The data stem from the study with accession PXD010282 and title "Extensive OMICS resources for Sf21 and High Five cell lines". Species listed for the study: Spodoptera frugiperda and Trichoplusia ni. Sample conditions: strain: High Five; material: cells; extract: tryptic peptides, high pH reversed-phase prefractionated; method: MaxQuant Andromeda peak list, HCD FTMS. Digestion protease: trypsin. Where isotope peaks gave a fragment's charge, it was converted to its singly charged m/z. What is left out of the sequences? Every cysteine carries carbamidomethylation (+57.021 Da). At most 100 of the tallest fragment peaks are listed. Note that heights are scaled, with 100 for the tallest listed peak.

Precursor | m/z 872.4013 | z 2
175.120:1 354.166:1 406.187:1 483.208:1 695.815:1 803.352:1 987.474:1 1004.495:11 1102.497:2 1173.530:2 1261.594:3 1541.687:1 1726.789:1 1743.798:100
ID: (pyro)-QLEEAADALREECAR
Confidence: 0.90
Modifications: cyclisation to pyroglutamate on the N-terminus; Elemental formula: C70H114N22O28S; Calculated monoisotopic mass: 1742.7894 Da; Intensity explained: 97%; Observed mass: 1742.788 Da
Interpreted peaks:
y1	175.120
b3	354.166
y3	406.187
b4	483.208
y6-NH3	803.352
y8-NH3	987.474
y8	1004.495
y9-NH3	1102.497
y10-NH3	1173.530
y11	1261.594
precursor	1743.798